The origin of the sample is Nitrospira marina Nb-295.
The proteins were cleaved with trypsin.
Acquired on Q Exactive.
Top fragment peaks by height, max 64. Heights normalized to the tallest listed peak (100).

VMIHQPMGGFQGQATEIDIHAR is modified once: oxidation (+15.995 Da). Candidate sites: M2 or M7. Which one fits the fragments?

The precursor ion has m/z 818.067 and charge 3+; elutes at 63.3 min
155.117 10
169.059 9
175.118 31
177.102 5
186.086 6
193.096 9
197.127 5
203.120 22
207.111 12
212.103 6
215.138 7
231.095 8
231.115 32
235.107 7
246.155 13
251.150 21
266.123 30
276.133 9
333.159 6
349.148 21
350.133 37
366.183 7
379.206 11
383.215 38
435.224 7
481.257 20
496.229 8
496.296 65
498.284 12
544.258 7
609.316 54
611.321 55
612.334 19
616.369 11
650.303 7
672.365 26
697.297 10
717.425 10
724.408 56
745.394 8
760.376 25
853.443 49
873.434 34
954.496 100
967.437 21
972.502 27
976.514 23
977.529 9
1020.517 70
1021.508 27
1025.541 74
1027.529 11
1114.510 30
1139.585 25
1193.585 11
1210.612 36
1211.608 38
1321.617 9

The site turns out to be M7: VMIHQPM[Oxidation]GGFQGQATEIDIHAR. Judged by b2 at 231.115, b4 at 481.257 and b5 at 609.316, the fit is to M7 and not to M2.

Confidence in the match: 99%
Explained peaks: [(175.118, "y1"), (246.155, "y2"), (383.215, "y3"), (496.296, "y4"), (611.321, "y5"), (724.408, "y6"), (853.443, "y7"), (954.496, "y8"), (1025.541, "y9"), (1210.612, "y11"), (231.115, "b2"), (481.257, "b4"), (609.316, "b5"), (967.437, "b9"), (1114.510, "b10"), (650.303, "b12++"), (366.183, "y3-NH3"), (1193.585, "y11-NH3"), (203.120, "a2"), (186.086, "internal QG"), (231.095, "internal TE"), (251.150, "internal IH"), (266.123, "internal HQ"), (276.133, "internal FQ"), (379.206, "internal IHQ"), (1211.608, "y11 iso1")]